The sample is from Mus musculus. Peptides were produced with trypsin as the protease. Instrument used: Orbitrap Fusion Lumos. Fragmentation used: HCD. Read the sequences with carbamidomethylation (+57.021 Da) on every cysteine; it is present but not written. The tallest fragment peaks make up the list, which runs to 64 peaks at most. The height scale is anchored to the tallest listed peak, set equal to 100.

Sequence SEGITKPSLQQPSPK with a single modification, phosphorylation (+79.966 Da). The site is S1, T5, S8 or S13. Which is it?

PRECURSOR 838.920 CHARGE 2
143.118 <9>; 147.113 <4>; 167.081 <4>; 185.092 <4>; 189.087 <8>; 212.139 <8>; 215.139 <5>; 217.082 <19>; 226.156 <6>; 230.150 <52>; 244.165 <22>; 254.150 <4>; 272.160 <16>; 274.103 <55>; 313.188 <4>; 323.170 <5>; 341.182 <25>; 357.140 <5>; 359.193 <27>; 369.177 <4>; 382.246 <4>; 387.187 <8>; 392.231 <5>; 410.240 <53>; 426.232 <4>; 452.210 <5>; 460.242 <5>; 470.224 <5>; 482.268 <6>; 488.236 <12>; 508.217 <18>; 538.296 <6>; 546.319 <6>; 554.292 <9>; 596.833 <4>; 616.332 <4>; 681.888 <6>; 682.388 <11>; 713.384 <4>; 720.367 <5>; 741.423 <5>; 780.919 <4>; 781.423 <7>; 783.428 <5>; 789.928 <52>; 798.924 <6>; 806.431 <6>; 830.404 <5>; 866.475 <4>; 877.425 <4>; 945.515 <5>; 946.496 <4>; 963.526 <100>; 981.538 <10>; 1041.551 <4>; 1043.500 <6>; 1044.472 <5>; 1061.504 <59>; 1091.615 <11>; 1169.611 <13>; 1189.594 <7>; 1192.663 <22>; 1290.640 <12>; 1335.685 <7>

The site turns out to be S13: SEGITKPSLQQPS(+79.97)PK. There is a fit between y4 at 508.217, b10 at 1041.551 and b11 at 1169.611 and S13, and none between y4 at 508.217, b10 at 1041.551 and b11 at 1169.611 and S8. Ion evidence (y4 at 508.217, y9 at 1061.504 and b11 at 1169.611) fits S13, not T5. Ion evidence (b2 at 217.082, b3 at 274.103 and y9 at 1061.504) fits S13, not S1.

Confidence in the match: 0.99
Interpreted peaks:
* 147.113 = y1
* 167.081 = int(PS-H2O)
* 185.092 = int(PS)
* 189.087 = a2
* 212.139 = int(TK-H2O)
* 215.139 = int(IT)
* 217.082 = b2
* 226.156 = y2-H2O
* 230.150 = int(TK)
* 244.165 = y2
* 254.150 = int(GIT-H2O)
* 272.160 = int(GIT)
* 274.103 = b3
* 313.188 = y3-H3PO4
* 359.193 = a4
* 369.177 = b4-H2O
* 387.187 = b4
* 410.240 = y4-H3PO4
* 426.232 = int(PSLQ)
* 460.242 = a5
* 470.224 = b5-H2O
* 482.268 = y9-H3PO4 2+
* 488.236 = b5
* 508.217 = y4
* 538.296 = y5-H3PO4
* 546.319 = y10-H3PO4 2+
* 554.292 = int(PSLQQ)
* 596.833 = y11-H3PO4 2+
* 616.332 = b6
* 681.888 = y13-H3PO4 2+
* 713.384 = b7
* 789.928 = precursor-H3PO4 2+
* 830.404 = precursor-NH3 2+
* 866.475 = y8-H3PO4
* 877.425 = y7
* 963.526 = y9-H3PO4
* 1041.551 = b10
* 1043.500 = y9-H2O
* 1044.472 = y9-NH3
* 1061.504 = y9
* 1091.615 = y10-H3PO4
* 1169.611 = b11
* 1189.594 = y10
* 1192.663 = y11-H3PO4
* 1290.640 = y11
* 1335.685 = b13-H3PO4